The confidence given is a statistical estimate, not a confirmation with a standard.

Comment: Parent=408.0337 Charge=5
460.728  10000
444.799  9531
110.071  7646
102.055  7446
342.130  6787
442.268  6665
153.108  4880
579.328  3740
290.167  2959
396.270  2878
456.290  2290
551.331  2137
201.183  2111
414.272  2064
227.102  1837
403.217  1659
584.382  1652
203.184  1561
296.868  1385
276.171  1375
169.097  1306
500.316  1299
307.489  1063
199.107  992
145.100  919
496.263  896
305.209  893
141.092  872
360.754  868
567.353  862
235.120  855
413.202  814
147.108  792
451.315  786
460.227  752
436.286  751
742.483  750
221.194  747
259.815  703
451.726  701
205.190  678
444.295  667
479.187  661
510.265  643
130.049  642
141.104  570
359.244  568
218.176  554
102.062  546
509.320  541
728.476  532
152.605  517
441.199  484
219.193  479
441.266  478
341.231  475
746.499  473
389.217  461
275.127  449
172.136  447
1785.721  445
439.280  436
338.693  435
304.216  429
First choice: (+304.21)-HHPEDVEPALRK(+304.21) (0.99)
Modified residues: an iTRAQ 8-plex tag on the N-terminus and an iTRAQ 8-plex tag on K12; Formula: C76[13C]14H146N26[15N]2O25; Theoretical neutral mass: 2035.1424 Da; Precursor error: -5.1 ppm; Backbone bonds with an ion: 11 of 11; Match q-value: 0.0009
Peaks accounted for:
102.055	immonium E
110.071	immonium H
169.097	internal-PA
199.107	internal-PE-CO
227.102	internal-PE
235.120	internal-HP
290.167	b2²⁺
296.868	y5³⁺
304.216	y2²⁺
305.209	intact tag
307.489	b5³⁺
338.693	b3²⁺
341.231	internal-ALR
342.130	internal-PED
360.754	y3²⁺
396.270	y4²⁺
403.217	b4²⁺
414.272	a1
436.286	y5-NH3²⁺
441.199	internal-PEDV
442.268	b1
444.799	y5²⁺
451.315	y1
451.726	b5-H2O²⁺
460.728	b5²⁺
479.187	internal-HPED
500.316	y6-H2O²⁺
509.320	y6²⁺
510.265	b6²⁺
551.331	a2
579.328	b2

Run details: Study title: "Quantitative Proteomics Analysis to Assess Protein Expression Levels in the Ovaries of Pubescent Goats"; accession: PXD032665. The sample originates from Capra hircus. Conditions of this sample: strain: Anhui white goat; material: ovary; itraq mix: prepubertal and pubertal ovaries. Protein cleavage by trypsin. Acquisition was done on Q Exactive HF.